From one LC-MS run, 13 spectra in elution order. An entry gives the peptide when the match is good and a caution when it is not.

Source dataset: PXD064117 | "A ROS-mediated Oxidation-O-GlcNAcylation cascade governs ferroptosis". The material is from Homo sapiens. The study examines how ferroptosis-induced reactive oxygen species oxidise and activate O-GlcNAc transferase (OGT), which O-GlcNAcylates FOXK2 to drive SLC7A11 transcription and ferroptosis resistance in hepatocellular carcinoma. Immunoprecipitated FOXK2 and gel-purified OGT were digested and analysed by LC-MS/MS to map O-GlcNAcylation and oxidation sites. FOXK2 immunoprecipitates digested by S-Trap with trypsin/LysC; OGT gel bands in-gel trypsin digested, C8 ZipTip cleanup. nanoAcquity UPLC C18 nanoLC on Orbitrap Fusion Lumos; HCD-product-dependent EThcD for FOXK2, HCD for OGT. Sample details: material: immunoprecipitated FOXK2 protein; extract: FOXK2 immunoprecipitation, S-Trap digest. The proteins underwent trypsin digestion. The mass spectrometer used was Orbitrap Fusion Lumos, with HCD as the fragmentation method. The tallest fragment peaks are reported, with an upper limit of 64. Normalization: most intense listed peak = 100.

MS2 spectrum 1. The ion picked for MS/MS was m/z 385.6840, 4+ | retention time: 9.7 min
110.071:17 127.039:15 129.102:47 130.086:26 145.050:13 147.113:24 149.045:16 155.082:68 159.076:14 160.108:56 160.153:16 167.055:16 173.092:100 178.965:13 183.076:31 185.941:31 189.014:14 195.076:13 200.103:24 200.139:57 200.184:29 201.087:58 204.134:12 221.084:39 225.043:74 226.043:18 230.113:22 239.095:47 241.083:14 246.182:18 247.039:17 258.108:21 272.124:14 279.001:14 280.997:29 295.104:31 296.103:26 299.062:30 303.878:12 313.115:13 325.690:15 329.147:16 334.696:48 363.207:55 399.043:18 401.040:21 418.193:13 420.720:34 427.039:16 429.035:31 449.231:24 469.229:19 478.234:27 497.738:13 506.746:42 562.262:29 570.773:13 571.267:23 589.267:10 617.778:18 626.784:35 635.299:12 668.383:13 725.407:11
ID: AEAQENGDH[Carbamidomethyl]REVK (35%); AEAQENGDHRE[Carbamidomethyl]VK (25%); AEAQENGD[Carbamidomethyl]HREVK (10%)
Positional isomers that this scan does not fully resolve.
Matched peaks (first sequence):
| m/z | ion |
|---|---|
| 147.113 | y1 |
| 246.182 | y2 |
| 725.407 | y5 |
| 363.207 | y5^2 |
| 420.720 | y6^2 |
| 449.231 | y7^2 |
| 570.773 | y9^2 |
| 201.087 | b2 |
| 272.124 | b3 |
| 129.102 | y1-H2O |
| 130.086 | y1-NH3 |
| 497.738 | y8-NH3^2 |
| 562.262 | y9-NH3^2 |
| 183.076 | b2-H2O |
| 173.092 | a2 |
| 329.147 | internal EAQ |
| 110.071 | H immonium |

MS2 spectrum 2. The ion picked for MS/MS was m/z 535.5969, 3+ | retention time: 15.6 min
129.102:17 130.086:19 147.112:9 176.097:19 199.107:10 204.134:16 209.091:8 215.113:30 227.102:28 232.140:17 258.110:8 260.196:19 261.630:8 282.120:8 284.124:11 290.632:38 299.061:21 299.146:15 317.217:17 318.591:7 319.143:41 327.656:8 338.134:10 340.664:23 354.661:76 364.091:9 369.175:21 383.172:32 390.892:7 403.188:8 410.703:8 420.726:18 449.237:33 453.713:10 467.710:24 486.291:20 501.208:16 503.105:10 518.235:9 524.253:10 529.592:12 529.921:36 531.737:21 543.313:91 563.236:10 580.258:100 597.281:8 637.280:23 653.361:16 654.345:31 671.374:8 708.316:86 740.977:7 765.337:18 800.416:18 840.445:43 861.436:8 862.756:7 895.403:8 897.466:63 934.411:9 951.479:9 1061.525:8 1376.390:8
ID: RHNGDQPEQPE[Carbamidomethyl]LK (70%)
Matched peaks:
| m/z | ion |
|---|---|
| 147.112 | y1 |
| 260.196 | y2 |
| 543.313 | y4 |
| 671.374 | y5 |
| 800.416 | y6 |
| 897.466 | y7 |
| 449.237 | y7^2 |
| 580.258 | b5 |
| 290.632 | b5^2 |
| 708.316 | b6 |
| 354.661 | b6^2 |
| 403.188 | b7^2 |
| 934.411 | b8 |
| 467.710 | b8^2 |
| 531.737 | b9^2 |
| 129.102 | y1-H2O |
| 130.086 | y1-NH3 |
| 653.361 | y5-H2O |
| 654.345 | y5-NH3 |
| 563.236 | b5-NH3 |
| 282.120 | b5-NH3^2 |
| 529.592 | precursor-H2O^3 |
| 529.921 | precursor-NH3^3 |
| 199.107 | internal PE-CO |
| 209.091 | internal PE-H2O |
| 227.102 | internal PE |
| 258.110 | internal EQ |
| 284.124 | internal PE[Carbamidomethyl] |

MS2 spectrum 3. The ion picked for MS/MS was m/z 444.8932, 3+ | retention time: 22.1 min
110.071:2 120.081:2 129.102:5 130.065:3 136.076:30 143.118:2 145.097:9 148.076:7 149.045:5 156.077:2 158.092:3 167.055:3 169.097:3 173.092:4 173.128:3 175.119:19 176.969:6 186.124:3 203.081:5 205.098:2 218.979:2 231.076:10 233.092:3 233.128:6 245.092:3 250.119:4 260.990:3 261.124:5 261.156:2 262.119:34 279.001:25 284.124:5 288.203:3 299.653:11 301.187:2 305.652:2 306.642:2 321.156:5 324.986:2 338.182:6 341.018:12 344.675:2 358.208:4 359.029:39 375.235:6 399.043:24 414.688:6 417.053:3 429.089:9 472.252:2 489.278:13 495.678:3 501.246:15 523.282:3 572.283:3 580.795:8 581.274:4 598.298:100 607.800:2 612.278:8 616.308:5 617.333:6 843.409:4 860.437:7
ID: TADK[Carbamidomethyl]GWQNSIR (55%); TAD[Carbamidomethyl]KGWQNSIR (20%)
Positional isomers that this scan does not fully resolve.
Matched peaks (first sequence):
| m/z | ion |
|---|---|
| 175.119 | y1 |
| 288.203 | y2 |
| 375.235 | y3 |
| 489.278 | y4 |
| 617.333 | y5 |
| 860.437 | y7 |
| 523.282 | y8^2 |
| 580.795 | y9^2 |
| 616.308 | y10^2 |
| 173.092 | b2 |
| 158.092 | y1-NH3 |
| 358.208 | y3-NH3 |
| 472.252 | y4-NH3 |
| 843.409 | y7-NH3 |
| 572.283 | y9-NH3^2 |
| 607.800 | y10-NH3^2 |
| 145.097 | a2 |

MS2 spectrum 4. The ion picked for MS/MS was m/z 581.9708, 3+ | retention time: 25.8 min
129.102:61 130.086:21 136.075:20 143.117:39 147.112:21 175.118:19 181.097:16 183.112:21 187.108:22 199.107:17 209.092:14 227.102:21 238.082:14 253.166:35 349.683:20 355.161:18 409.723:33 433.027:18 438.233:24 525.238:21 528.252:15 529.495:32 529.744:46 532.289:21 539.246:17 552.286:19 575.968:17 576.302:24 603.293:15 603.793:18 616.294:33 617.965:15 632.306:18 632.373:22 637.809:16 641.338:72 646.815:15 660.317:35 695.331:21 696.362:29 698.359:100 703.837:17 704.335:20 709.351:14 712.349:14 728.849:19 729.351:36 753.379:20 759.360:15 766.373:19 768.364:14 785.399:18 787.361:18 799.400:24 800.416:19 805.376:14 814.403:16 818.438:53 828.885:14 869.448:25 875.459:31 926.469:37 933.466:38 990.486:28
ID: LRQQDLDGE[Carbamidomethyl]LRSEK (40%); LRQQD[Carbamidomethyl]LDGELRSEK (15%); LRQQDLD[Carbamidomethyl]GELRSEK (10%); LRQQDLDGELRSE[Carbamidomethyl]K (10%)
Positional isomers that this scan does not fully resolve.
Matched peaks (first sequence):
| m/z | ion |
|---|---|
| 147.112 | y1 |
| 632.373 | y5 |
| 818.438 | y6 |
| 409.723 | y6^2 |
| 875.459 | y7 |
| 438.233 | y7^2 |
| 990.486 | y8 |
| 552.286 | y9^2 |
| 641.338 | b5 |
| 869.448 | b7 |
| 926.469 | b8 |
| 799.400 | b13^2 |
| 129.102 | y1-H2O |
| 130.086 | y1-NH3 |
| 728.849 | y12-H2O^2 |
| 729.351 | y12-NH3^2 |
| 253.166 | b2-NH3 |
| 575.968 | precursor-H2O^3 |
| 576.302 | precursor-NH3^3 |
| 528.252 | internal RQQD |

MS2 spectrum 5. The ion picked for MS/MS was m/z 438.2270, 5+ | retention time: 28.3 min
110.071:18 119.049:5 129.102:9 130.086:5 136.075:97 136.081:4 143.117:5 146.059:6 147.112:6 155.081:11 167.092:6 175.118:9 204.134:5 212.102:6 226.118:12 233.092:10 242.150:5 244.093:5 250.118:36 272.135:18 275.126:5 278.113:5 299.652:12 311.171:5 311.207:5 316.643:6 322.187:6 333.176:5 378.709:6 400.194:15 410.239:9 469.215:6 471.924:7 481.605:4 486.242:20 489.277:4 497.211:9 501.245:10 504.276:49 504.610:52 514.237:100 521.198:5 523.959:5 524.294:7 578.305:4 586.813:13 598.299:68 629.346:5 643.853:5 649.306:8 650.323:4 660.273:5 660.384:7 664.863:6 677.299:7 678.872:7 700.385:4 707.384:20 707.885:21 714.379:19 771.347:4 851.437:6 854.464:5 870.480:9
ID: RDQNYPGAIAIHHPNVAE[Carbamidomethyl]K (75%)
Matched peaks:
| m/z | ion |
|---|---|
| 147.112 | y1 |
| 333.176 | y2 |
| 167.092 | y2^2 |
| 714.379 | y6 |
| 851.437 | y7 |
| 586.813 | y10^2 |
| 678.872 | y12^2 |
| 707.384 | y13^2 |
| 471.924 | y13^3 |
| 504.276 | y14^3 |
| 272.135 | b2 |
| 400.194 | b3 |
| 514.237 | b4 |
| 677.299 | b5 |
| 129.102 | y1-H2O |
| 130.086 | y1-NH3 |
| 486.242 | y8-NH3^2 |
| 497.211 | b4-NH3 |
| 660.273 | b5-NH3 |
| 649.306 | a5 |
| 155.081 | internal PG |
| 212.102 | internal PN |
| 226.118 | internal PGA |
| 242.150 | internal GAI |
| 244.093 | internal DQ |
| 250.118 | internal NY-CO |
| 275.126 | internal HH |
| 278.113 | internal NY |
| 311.171 | internal PNV |
| 322.187 | internal AIH |
| 410.239 | internal PGAIA |
| 521.198 | internal DQNY |
| 110.071 | H immonium |
| 136.075 | Y immonium |
| 504.610 | y14^3+i |
| 707.885 | y13^2+i |

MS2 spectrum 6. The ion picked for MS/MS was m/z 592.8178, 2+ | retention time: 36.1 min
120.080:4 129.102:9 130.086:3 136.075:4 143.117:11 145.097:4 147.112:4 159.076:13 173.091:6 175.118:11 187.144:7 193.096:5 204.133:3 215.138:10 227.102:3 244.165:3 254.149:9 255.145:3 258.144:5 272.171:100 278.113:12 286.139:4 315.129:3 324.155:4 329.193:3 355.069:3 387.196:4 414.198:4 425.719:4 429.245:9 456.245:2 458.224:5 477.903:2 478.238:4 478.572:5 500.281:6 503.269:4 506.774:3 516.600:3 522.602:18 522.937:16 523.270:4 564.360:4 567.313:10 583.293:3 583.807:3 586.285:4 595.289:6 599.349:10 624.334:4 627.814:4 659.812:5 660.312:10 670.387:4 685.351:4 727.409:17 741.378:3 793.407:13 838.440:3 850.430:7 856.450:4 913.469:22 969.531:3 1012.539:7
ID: ATVE[Carbamidomethyl]QVLDPR (75%)
Matched peaks:
| m/z | ion |
|---|---|
| 175.118 | y1 |
| 272.171 | y2 |
| 387.196 | y3 |
| 500.281 | y4 |
| 599.349 | y5 |
| 727.409 | y6 |
| 1012.539 | y8 |
| 506.774 | y8^2 |
| 173.091 | b2 |
| 458.224 | b4 |
| 586.285 | b5 |
| 685.351 | b6 |
| 913.469 | b8 |
| 255.145 | y2-NH3 |
| 254.149 | b3-H2O |
| 145.097 | a2 |
| 244.165 | a3 |
| 583.807 | precursor-H2O^2 |
| 258.144 | internal VE[Carbamidomethyl]-CO |
| 286.139 | internal VE[Carbamidomethyl] |
| 315.129 | internal E[Carbamidomethyl]Q |
| 414.198 | internal VE[Carbamidomethyl]Q |
| 456.245 | internal QVLD |

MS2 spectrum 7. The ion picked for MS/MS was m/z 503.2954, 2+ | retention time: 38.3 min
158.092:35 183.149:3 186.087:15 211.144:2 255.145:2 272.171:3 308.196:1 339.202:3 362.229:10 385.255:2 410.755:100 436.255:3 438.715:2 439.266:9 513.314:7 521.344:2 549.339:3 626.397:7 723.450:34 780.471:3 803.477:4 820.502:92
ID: [Carbamidomethyl]-GAPPLQLPR (70%)
Matched peaks:
| m/z | ion |
|---|---|
| 272.171 | y2 |
| 385.255 | y3 |
| 513.314 | y4 |
| 626.397 | y5 |
| 723.450 | y6 |
| 362.229 | y6^2 |
| 820.502 | y7 |
| 410.755 | y7^2 |
| 186.087 | b2 |
| 803.477 | y7-NH3 |
| 158.092 | a2 |
| 255.145 | a3 |
| 183.149 | internal PL-CO |
| 211.144 | internal PL |
| 308.196 | internal PPL |
| 339.202 | internal PLQ |
| 436.255 | internal PPLQ |
| 549.339 | internal PPLQL |

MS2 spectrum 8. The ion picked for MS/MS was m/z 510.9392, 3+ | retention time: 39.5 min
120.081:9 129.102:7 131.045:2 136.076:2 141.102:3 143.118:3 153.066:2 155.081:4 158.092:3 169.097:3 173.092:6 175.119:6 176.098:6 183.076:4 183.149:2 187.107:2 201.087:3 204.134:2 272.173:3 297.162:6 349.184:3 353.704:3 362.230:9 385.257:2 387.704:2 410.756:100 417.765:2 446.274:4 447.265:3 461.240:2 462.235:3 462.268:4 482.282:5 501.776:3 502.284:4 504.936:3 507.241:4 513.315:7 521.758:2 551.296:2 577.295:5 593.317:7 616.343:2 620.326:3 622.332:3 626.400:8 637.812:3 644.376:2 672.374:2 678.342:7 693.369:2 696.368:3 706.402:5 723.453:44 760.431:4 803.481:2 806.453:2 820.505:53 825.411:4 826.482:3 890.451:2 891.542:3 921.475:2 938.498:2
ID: RH[Carbamidomethyl]IEIFTDLSSR (35%); [Carbamidomethyl]-RHIEIFTDLSSR (25%); RHIE[Carbamidomethyl]IFTDLSSR (10%)
Positional isomers that this scan does not fully resolve.
Matched peaks (first sequence):
| m/z | ion |
|---|---|
| 175.119 | y1 |
| 349.184 | y3 |
| 462.268 | y4 |
| 577.295 | y5 |
| 678.342 | y6 |
| 825.411 | y7 |
| 938.498 | y8 |
| 176.098 | b2^2 |
| 593.317 | b4 |
| 297.162 | b4^2 |
| 706.402 | b5 |
| 353.704 | b5^2 |
| 158.092 | y1-NH3 |
| 921.475 | y8-NH3 |
| 461.240 | y8-NH3^2 |
| 504.936 | precursor-H2O^3 |
| 120.081 | F immonium |

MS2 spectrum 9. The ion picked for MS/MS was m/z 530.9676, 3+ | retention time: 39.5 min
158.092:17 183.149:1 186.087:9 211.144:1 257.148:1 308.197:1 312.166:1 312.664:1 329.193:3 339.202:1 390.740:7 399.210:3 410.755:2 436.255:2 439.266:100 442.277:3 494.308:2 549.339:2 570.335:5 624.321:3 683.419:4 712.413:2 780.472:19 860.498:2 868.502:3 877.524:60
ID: [Carbamidomethyl]-RANPQVGVAFPHIK (35%)
Matched peaks:
| m/z | ion |
|---|---|
| 494.308 | y4 |
| 712.413 | y6 |
| 868.502 | y8 |
| 399.210 | b3 |
| 624.321 | b5 |
| 312.664 | b5^2 |

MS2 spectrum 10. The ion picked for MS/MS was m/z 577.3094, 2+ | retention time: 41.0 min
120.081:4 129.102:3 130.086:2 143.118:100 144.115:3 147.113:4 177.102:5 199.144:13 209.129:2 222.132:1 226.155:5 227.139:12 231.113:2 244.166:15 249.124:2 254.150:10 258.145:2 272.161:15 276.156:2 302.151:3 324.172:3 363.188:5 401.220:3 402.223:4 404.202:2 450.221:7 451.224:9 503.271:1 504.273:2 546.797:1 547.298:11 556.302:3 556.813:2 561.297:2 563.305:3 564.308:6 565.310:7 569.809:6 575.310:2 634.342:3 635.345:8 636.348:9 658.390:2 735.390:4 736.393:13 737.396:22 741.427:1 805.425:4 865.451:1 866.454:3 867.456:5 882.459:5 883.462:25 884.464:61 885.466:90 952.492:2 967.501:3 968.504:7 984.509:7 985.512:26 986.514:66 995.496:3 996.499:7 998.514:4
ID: [Carbamidomethyl]-ITFTALSSEK (75%)
Matched peaks:
| m/z | ion |
|---|---|
| 147.113 | y1 |
| 276.156 | y2 |
| 363.188 | y3 |
| 450.221 | y4 |
| 563.305 | y5 |
| 634.342 | y6 |
| 735.390 | y7 |
| 882.459 | y8 |
| 272.161 | b2 |
| 129.102 | y1-H2O |
| 130.086 | y1-NH3 |
| 258.145 | y2-H2O |
| 254.150 | b2-H2O |
| 401.220 | b3-H2O |
| 143.118 | a1 |
| 244.166 | a2 |
| 120.081 | F immonium |

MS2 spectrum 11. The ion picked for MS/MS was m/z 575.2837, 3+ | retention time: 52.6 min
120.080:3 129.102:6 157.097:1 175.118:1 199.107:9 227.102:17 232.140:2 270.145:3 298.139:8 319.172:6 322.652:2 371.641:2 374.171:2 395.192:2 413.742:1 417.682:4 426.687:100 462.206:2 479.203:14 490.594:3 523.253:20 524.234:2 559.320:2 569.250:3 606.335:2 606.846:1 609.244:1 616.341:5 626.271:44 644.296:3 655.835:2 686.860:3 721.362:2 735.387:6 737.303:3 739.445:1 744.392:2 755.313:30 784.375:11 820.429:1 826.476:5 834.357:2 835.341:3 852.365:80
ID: GVPC[Carbamidomethyl]FRT[Phospho]PLGPLSSR (85%)
Matched peaks:
| m/z | ion |
|---|---|
| 175.118 | y1 |
| 559.320 | y5 |
| 616.341 | y6 |
| 826.476 | y8 |
| 413.742 | y8^2 |
| 655.835 | y11^2 |
| 784.375 | y13^2 |
| 523.253 | y13^3 |
| 157.097 | b2 |
| 606.846 | y11-H3PO4^2 |
| 686.860 | y12-H3PO4^2 |
| 735.387 | y13-H3PO4^2 |
| 129.102 | a2 |
| 120.080 | F immonium |

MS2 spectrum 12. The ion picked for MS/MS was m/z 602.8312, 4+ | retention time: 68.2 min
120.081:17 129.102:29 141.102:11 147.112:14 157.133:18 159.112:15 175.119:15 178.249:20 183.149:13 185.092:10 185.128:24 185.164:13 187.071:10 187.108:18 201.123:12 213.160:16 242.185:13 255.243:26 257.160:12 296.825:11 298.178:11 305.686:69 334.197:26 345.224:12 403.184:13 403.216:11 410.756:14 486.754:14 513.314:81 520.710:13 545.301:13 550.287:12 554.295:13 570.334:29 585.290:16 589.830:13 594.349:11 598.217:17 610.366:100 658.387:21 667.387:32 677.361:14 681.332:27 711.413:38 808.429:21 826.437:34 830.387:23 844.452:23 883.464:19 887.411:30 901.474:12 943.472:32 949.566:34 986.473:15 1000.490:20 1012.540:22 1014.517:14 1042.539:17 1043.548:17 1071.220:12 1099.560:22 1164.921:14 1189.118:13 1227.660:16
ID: IKTED[Carbamidomethyl]GEGIVIALSVDTPPAAVR (25%); IKTEDGE[Carbamidomethyl]GIVIALSVDTPPAAVR (20%); IKTE[Carbamidomethyl]DGEGIVIALSVDTPPAAVR (20%)
Positional isomers that this scan does not fully resolve.
Matched peaks (first sequence):
| m/z | ion |
|---|---|
| 175.119 | y1 |
| 345.224 | y3 |
| 513.314 | y5 |
| 257.160 | y5^2 |
| 610.366 | y6 |
| 305.686 | y6^2 |
| 711.413 | y7 |
| 826.437 | y8 |
| 1012.540 | y10 |
| 242.185 | b2 |
| 830.387 | b7 |
| 887.411 | b8 |
| 1000.490 | b9 |
| 1099.560 | b10 |
| 550.287 | b10^2 |
| 808.429 | y8-H2O |
| 589.830 | y12-H2O^2 |
| 403.184 | internal SVDT |

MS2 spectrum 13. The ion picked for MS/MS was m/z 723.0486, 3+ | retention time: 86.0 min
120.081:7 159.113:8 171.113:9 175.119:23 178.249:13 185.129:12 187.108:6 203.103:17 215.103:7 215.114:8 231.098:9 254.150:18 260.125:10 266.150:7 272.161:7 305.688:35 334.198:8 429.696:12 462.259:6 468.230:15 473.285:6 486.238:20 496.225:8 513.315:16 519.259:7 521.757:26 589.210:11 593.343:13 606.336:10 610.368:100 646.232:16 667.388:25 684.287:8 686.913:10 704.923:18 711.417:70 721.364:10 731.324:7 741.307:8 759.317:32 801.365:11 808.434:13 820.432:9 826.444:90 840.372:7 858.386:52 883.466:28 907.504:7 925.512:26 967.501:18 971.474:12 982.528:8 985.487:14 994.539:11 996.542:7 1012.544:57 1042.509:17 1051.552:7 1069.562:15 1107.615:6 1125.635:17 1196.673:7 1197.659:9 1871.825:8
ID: TED[Carbamidomethyl]GEGIVIALSVDTPPAAVR (35%); TEDGE[Carbamidomethyl]GIVIALSVDTPPAAVR (35%)
Positional isomers that this scan does not fully resolve.
Matched peaks (first sequence):
| m/z | ion |
|---|---|
| 175.119 | y1 |
| 513.315 | y5 |
| 610.368 | y6 |
| 305.688 | y6^2 |
| 711.417 | y7 |
| 826.444 | y8 |
| 925.512 | y9 |
| 1012.544 | y10 |
| 1125.635 | y11 |
| 1196.673 | y12 |
| 231.098 | b2 |
| 589.210 | b5 |
| 646.232 | b6 |
| 759.317 | b7 |
| 858.386 | b8 |
| 971.474 | b9 |
| 1042.509 | b10 |
| 593.343 | y6-NH3 |
| 808.434 | y8-H2O |
| 907.504 | y9-H2O |
| 994.539 | y10-H2O |
| 1107.615 | y11-H2O |
| 741.307 | b7-H2O |
| 840.372 | b8-H2O |
| 203.103 | a2 |
| 731.324 | a7 |
| 159.113 | internal SV-CO |
| 171.113 | internal GI |
| 185.129 | internal IA |
| 187.108 | internal SV |
| 215.103 | internal VD |
| 254.150 | internal ALS-H2O |
| 266.150 | internal PPA |
| 272.161 | internal ALS |